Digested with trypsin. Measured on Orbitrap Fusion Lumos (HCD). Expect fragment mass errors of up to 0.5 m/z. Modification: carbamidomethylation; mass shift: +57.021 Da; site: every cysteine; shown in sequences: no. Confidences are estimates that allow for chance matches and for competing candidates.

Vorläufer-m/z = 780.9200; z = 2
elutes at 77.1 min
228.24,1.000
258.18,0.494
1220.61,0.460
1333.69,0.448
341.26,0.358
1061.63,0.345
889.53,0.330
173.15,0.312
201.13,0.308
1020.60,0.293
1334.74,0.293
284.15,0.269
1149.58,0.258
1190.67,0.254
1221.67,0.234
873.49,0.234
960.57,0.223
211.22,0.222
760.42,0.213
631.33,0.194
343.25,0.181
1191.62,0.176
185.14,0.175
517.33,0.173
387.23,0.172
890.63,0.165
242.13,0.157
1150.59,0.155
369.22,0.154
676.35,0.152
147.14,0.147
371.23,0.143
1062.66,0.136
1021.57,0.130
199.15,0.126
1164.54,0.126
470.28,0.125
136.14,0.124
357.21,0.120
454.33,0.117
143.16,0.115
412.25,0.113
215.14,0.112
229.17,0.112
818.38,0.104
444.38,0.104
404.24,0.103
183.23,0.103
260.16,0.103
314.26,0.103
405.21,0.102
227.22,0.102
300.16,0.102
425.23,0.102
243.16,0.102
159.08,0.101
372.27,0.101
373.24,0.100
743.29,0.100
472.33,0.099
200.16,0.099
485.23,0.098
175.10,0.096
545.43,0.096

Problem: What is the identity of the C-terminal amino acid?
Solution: Lysine [K].

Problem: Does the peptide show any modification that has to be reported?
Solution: No modification to report.

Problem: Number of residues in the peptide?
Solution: 13 residues long.

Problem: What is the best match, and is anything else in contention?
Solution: VQLAEFLENLQEK (confidence 0.99)

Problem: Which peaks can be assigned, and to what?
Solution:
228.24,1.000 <b2>
258.18,0.494 <y2-H2O>
1220.61,0.460 <y10>
1333.69,0.448 <y11>
341.26,0.358 <b3>
1061.63,0.345 <unassigned>
889.53,0.330 <unassigned>
173.15,0.312 <unassigned>
201.13,0.308 <unassigned>
1020.60,0.293 <y8>
1334.74,0.293 <y11 iso1>
284.15,0.269 <unassigned>
1149.58,0.258 <y9>
1190.67,0.254 <unassigned>
1221.67,0.234 <y10 iso1>
873.49,0.234 <y7>
960.57,0.223 <unassigned>
211.22,0.222 <b2-NH3>
760.42,0.213 <y6>
631.33,0.194 <y5>
343.25,0.181 <unassigned>
1191.62,0.176 <unassigned>
185.14,0.175 <unassigned>
517.33,0.173 <y4>
387.23,0.172 <y3-NH3>
890.63,0.165 <unassigned>
242.13,0.157 <unassigned>
1150.59,0.155 <y9 iso1>
369.22,0.154 <unassigned>
676.35,0.152 <unassigned>
147.14,0.147 <y1>
371.23,0.143 <unassigned>
1062.66,0.136 <unassigned>
1021.57,0.130 <y8 iso1>
199.15,0.126 <unassigned>
1164.54,0.126 <unassigned>
470.28,0.125 <unassigned>
136.14,0.124 <unassigned>
357.21,0.120 <unassigned>
454.33,0.117 <unassigned>
143.16,0.115 <unassigned>
412.25,0.113 <b4>
215.14,0.112 <unassigned>
229.17,0.112 <unassigned>
818.38,0.104 <unassigned>
444.38,0.104 <unassigned>
404.24,0.103 <y3>
183.23,0.103 <unassigned>
260.16,0.103 <unassigned>
314.26,0.103 <unassigned>
405.21,0.102 <unassigned>
227.22,0.102 <unassigned>
300.16,0.102 <unassigned>
425.23,0.102 <unassigned>
243.16,0.102 <unassigned>
159.08,0.101 <unassigned>
372.27,0.101 <unassigned>
373.24,0.100 <unassigned>
743.29,0.100 <unassigned>
472.33,0.099 <unassigned>
200.16,0.099 <unassigned>
485.23,0.098 <unassigned>
175.10,0.096 <unassigned>
545.43,0.096 <unassigned>

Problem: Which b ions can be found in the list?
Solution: b2, b3 and b4.

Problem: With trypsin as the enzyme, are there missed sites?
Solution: None present.